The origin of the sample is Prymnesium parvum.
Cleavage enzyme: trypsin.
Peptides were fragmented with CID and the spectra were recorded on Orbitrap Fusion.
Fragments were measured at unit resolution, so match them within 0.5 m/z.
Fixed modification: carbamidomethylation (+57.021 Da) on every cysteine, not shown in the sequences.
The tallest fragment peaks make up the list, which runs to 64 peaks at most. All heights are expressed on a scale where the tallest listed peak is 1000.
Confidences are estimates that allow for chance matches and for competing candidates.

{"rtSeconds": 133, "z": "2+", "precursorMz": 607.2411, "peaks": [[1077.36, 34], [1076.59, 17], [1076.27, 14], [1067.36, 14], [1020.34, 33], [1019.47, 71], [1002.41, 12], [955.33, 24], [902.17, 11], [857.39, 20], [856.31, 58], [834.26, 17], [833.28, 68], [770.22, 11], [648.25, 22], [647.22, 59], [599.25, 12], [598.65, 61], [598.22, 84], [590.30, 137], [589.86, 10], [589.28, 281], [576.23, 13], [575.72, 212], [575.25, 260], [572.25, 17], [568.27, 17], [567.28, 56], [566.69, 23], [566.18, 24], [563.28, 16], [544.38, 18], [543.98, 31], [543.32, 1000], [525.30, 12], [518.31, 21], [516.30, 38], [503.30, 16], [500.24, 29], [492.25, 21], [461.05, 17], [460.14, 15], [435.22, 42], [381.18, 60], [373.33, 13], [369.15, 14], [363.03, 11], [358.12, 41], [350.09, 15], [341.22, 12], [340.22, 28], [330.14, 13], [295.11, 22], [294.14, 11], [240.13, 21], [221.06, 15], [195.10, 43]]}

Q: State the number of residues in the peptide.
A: 11 amino acid residues.

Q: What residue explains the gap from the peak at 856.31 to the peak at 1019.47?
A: A residue mass of 163.06, that of tyrosine (Y), matches the observed gap of 163.16.

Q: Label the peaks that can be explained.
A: 381.18 is y3, 567.28 is y5, 856.31 is y8, 1019.47 is y9, 195.10 is b2, 358.12 is b3, 647.22 is b6, 833.28 is b8, 340.22 is b3-H2O, 598.22 is parent-H2O^2, 568.27 is y5 isotope, 648.25 is b6 isotope, 834.26 is b8 isotope, 857.39 is y8 isotope, 1020.34 is y9 isotope

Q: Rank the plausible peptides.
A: HGYSSDADSM(+15.99)K
ID confidence: 0.99

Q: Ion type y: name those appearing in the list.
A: y3, y5, y8 and y9.

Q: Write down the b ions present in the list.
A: b2, b3, b6 and b8.

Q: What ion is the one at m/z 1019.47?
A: m/z 1019.47 is y9: the last 9 residues (YSSDADSMK), charge 1+.

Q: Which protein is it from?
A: Peptidase C14 caspase domain-containing protein (AB1Y20_017127, A0AB34IBU0), residues 185 to 195.